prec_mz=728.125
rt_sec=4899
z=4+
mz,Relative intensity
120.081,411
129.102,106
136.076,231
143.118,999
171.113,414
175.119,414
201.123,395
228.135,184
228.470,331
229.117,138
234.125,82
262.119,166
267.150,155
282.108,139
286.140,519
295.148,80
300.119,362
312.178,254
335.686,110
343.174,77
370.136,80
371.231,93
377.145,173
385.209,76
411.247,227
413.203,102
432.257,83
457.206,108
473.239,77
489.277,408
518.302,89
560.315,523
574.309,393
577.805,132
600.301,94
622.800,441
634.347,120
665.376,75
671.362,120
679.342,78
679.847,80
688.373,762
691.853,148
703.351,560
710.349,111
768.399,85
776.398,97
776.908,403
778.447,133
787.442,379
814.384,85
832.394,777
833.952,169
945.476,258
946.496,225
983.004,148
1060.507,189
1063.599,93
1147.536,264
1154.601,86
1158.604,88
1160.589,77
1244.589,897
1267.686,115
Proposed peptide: GLDISNVKHVINFDLPSDIEEYVHR
Certainty: 99%
Molecular formula: C130H201N35O41
Monoisotopic mass: 2908.4719 Da
Matched intensity: 67%
Cleavages seen: 15 of 24
From protein: ATP-dependent RNA helicase DDX3X (DDX3X, O00571)
Location: 504-528
Peak identities: 175.119 (y1+), 312.178 (y2+), 411.247 (y3+), 574.309 (y4+), 703.351 (y5+), 832.394 (y6+), 945.476 (y7+), 473.239 (y7++), 1060.507 (y8+), 1147.536 (y9+), 1244.589 (y10+), 622.800 (y10++), 679.342 (y11++), 171.113 (b2+), 286.140 (b3+), 600.301 (b6+), 1063.599 (b10+), 776.908 (b14++), 983.004 (b18++), 295.148 (y2-NH3+), 343.174 (y5-H2O++), 814.384 (y6-H2O+), 768.399 (b14-NH3++), 143.118 (a2+), 201.123 (int IS), 228.135 (int IN), 229.117 (int LD), 234.125 (int NF-CO), 262.119 (int NF), 282.108 (int PSD-H2O), 300.119 (int PSD), 377.145 (int NFD), 413.203 (int DLPS), 120.081 (imm(F)), 136.076 (imm(Y)), 679.847 (y11++ isotope)

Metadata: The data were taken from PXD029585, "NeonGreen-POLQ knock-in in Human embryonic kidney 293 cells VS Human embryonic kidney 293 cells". The sample analysed here came from Homo sapiens. Sample conditions: strain: HEK-293T; material: nuclear extract; extract: mNeonGreen-Trap immunoprecipitation. Digested with trypsin. Instrument: Orbitrap Exploris 480, HCD.